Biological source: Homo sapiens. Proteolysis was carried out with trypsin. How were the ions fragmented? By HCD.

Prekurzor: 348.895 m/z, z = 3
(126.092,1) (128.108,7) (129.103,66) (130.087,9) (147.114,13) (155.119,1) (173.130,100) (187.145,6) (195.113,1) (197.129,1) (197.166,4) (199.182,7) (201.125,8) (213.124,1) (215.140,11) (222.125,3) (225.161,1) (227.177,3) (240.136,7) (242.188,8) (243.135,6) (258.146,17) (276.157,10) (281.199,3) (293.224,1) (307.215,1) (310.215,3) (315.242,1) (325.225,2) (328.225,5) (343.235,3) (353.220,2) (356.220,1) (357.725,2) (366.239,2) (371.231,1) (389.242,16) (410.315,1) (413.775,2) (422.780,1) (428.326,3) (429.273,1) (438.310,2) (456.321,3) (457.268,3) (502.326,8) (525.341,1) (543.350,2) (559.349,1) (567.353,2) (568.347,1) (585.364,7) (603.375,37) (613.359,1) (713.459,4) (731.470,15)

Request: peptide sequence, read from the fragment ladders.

Charge 3+ and m/z 348.895 put the neutral mass of the precursor at 1043.663 Da.

Reading from the C-terminal end, the y series starts at water plus a proton (19.018):
y1 147.114: +128.096 = K
y2 276.157: +129.043 = E
y3 389.242: +113.085 = L/I
y4 502.326: +113.084 = L/I
y5 603.375: +101.049 = T
y6 731.470: +128.095 = K
Remaining mass between the last y ion and MH+: 313.20 = an unassigned stretch

b series, N-terminal end first, starting from the mass of a proton (1.007):
b2 201.125: +200.118 = possibly L/I + S, or T + V (order not shown)
b ion 543.350: +342.225 = an unassigned stretch

Across the two ladders, b 201.125 to the complement of y 731.470: 113.08 = L/I

Combined: (200.118 Da)LKTLLEK. These steps give only the mass of each gap. Read L as L or I.

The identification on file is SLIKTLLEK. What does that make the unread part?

Gap 200.118 -> SL (200.116)
Calculated mass 1043.659 Da; observed 1043.663 Da.

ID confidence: high
Ion assignments: 129.103 [y1-H2O]; 130.087 [y1-NH3]; 147.114 [y1]; 173.130 [a2]; 187.145 [TL-CO internal]; 197.129 [TL-H2O internal]; 199.182 [LI-CO internal]; 201.125 [b2]; 215.140 [TL internal]; 227.177 [LI internal]; 242.188 [IK internal]; 243.135 [LE internal]; 258.146 [y2-H2O]; 276.157 [y2]; 310.215 [TLL-H2O internal]; 325.225 [IKT-H2O internal]; 328.225 [TLL internal]; 343.235 [IKT internal]; 356.220 [LLE internal]; 357.725 [y6-NH3²⁺]; 366.239 [y6²⁺]; 371.231 [y3-H2O]; 389.242 [y3]; 413.775 [y7-H2O²⁺]; 422.780 [y7²⁺]; 456.321 [LIKT internal]; 457.268 [TLLE internal]; 502.326 [y4]; 525.341 [b5-H2O]; 543.350 [b5]; 585.364 [y5-H2O]; 603.375 [y5]; 713.459 [y6-H2O]; 731.470 [y6]